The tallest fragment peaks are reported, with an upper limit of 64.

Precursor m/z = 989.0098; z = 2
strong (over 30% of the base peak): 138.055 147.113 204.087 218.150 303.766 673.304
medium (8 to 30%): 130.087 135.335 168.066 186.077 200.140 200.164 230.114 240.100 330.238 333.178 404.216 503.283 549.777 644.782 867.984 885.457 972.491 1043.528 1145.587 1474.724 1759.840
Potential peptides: {"TWRNDLVSATTTQVADAK": "confident"}
Monoisotopic mass: 1975.9963 Da | Species: Equus caballus | Neutral mass: 1976.005 Da | Order not shown by the fragments: T1-D5, L6-V7, T10-Q13
Peaks accounted for:
mz,ion
218.150,y2
147.113,y1
673.304,b5
1759.840,b16
130.087,y1-17
885.457,b7
972.491,b8
1043.528,b9
503.283,y5
404.216,y4
1474.724,b13
333.178,y3
200.140,y2-18
230.114,internal TQ

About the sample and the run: The sample was obtained from Equus caballus. Recorded for this sample: material: dental pulp of cheek tooth; extract: guanidine hydrochloride extract. Protease for the digest: trypsin. The instrument was Q Exactive HF.